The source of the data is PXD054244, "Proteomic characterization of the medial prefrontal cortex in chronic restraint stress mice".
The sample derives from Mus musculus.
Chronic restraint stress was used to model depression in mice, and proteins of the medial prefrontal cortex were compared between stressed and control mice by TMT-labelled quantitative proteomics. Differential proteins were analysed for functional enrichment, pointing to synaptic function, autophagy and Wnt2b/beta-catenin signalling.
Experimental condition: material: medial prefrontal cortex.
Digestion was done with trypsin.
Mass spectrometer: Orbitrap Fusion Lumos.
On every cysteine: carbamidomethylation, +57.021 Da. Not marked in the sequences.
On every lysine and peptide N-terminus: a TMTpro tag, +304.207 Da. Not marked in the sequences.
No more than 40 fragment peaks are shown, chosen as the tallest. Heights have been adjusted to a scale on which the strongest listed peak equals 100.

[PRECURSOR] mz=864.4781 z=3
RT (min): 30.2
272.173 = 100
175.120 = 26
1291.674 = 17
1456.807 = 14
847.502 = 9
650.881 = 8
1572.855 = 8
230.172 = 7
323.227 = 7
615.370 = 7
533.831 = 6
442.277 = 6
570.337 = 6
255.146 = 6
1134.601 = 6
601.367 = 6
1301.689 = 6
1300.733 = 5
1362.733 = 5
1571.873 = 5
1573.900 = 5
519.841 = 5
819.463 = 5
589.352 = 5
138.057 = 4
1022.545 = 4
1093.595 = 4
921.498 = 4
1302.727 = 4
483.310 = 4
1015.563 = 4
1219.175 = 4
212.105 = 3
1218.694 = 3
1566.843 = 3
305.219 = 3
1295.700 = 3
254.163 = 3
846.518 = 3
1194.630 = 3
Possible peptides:
1. KNNTYAPTATSYTPNLAR, probability 0.90
PTMs: only the fixed ones | Calculated mass: 2590.4000 Da | Precursor mass error: +4.8 ppm | Matched intensity: 29% | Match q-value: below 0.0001 | Protein: Gamma-aminobutyric acid receptor subunit alpha-1 (Gabra1, P62812) | Position in protein: 363-380 | Taxon: Mus musculus | Residues the ladder does not order: K1-N3, T8-A9, S11-T13, P14-A17
Assignments: 175.120 y1, 305.219 cleaved tag, 483.310 b3++, 533.831 b4++, 570.337 y5, 615.370 b5++, 650.881 b6++, 921.498 y8, 1022.545 y9, 1194.630 y11, 1291.674 y12, 1300.733 b6, 1362.733 y13